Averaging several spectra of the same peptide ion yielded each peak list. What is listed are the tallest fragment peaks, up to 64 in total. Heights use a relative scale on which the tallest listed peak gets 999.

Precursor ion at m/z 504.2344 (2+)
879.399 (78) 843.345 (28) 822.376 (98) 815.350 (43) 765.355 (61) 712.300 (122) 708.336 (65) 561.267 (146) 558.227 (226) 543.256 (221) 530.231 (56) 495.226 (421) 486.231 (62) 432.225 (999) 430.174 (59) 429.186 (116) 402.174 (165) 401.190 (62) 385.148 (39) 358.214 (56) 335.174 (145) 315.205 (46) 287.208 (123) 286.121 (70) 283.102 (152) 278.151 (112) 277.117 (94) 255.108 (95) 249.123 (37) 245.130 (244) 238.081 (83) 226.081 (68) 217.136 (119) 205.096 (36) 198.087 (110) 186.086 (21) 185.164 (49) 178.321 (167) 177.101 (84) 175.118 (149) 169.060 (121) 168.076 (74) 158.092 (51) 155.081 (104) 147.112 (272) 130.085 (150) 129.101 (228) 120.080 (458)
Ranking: {"QGGGFEPGMK": 0.99}
Modifications: none
Molecular formula: C43H66N12O14S
Theoretical neutral mass: 1006.4542 Da
Intensity explained: 75%
Taxon: Escherichia coli
Assignments: [(432.225, "y4"), (120.080, "imm F"), (495.226, "precursor-H2O++"), (147.112, "y1"), (129.101, "y1-H2O"), (558.227, "b6-H2O"), (543.256, "y5-H2O"), (283.102, "b4-NH3"), (130.085, "y1-NH3"), (561.267, "y5"), (335.174, "y3"), (712.300, "b8-H2O"), (169.060, "b2-NH3"), (429.186, "b5-H2O"), (278.151, "y2"), (155.081, "internal PG"), (822.376, "y8"), (277.117, "internal FE"), (177.101, "internal GF-CO"), (879.399, "y9"), (168.076, "b2-H2O"), (286.121, "internal PGM"), (226.081, "b3-NH3"), (708.336, "y6"), (765.355, "y7"), (430.174, "b5-NH3"), (158.092, "a2"), (249.123, "internal FE-CO"), (205.096, "internal GF"), (843.345, "b9-H2O"), (186.086, "b2")]

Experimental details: Taxon: Escherichia coli. Fragmentation = HCD.